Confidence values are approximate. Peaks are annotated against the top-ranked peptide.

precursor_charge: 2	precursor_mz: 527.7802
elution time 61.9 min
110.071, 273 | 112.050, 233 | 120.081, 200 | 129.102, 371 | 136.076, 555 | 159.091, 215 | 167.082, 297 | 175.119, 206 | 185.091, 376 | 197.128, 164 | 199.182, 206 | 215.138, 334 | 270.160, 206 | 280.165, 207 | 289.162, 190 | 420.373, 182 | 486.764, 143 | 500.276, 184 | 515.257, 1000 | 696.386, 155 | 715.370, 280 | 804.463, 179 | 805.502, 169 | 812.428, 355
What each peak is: y(1)+ (175.119), y(2)+ (289.162), y(4)+ (515.257), y(6)+ (715.370), y(7)+ (812.428), a(2)+ (215.138)
Proposed peptide: ELPSIPENR 99%
Precursor mass error: +0.4 ppm
Share of listed intensity explained: 35%
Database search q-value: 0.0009
Precursor neutral mass: 1053.546 Da
Residues whose order the peaks leave open: E1-L2, S4-I5, P6-E7

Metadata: The sample is from Mus musculus. The digestion used trypsin. Fragmentation: HCD; instrument: Orbitrap Exploris 480.